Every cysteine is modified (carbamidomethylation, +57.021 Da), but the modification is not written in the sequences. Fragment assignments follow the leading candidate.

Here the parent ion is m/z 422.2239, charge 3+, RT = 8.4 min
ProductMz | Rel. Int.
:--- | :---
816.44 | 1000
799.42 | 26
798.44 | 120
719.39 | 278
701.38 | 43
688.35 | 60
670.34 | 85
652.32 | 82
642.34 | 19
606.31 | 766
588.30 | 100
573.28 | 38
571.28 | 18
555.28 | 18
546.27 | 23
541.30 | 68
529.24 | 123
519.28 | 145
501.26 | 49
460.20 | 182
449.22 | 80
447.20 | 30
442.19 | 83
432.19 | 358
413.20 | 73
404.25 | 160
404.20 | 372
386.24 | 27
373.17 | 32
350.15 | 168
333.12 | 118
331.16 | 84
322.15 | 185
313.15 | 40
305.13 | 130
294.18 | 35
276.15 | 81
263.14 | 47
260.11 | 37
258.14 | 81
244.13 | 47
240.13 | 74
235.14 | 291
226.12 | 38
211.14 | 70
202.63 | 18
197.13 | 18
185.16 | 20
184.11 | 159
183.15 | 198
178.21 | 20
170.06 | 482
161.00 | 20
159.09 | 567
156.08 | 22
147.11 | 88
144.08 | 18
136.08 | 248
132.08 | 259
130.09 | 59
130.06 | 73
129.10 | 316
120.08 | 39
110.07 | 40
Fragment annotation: 129.10 is y1-H2O; 130.09 is y1-NH3; 136.08 is imm Y; 147.11 is y1; 159.09 is imm W; 183.15 is internal-PL-CO; 197.13 is internal-VP; 202.63 is y3 2+; 211.14 is internal-PL; 235.14 is internal-YV-CO; 244.13 is internal-DK; 258.14 is y2-H2O; 263.14 is internal-YV; 276.15 is y2; 313.15 is internal-SDK-H2O; 322.15 is a2; 331.16 is internal-SDK; 350.15 is b2; 373.17 is internal-DKE; 386.24 is y3-H2O; 404.25 is y3; 413.20 is internal-PLSD; 449.22 is b3; 460.20 is internal-SDKE; 519.28 is y4; 541.30 is internal-PLSDK; 546.27 is b4; 588.30 is y5-H2O; 606.31 is y5; 670.34 is internal-PLSDKE; 701.38 is y6-H2O; 719.39 is y6; 798.44 is y7-H2O; 799.42 is y7-NH3; 816.44 is y7
Peptide matches:
1) WYVPLSDKEK | high, 99%
Mods: none; Monoisotopic mass: 1263.6499 Da; Mass error: -0.1 ppm; Bonds covered: 8 of 9; Order taken from the database: W1-Y2

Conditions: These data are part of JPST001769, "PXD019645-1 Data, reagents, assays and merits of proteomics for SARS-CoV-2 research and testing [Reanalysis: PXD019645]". Digestion enzyme: trypsin. The mass spectrometer used for acquisition was Orbitrap Fusion Lumos.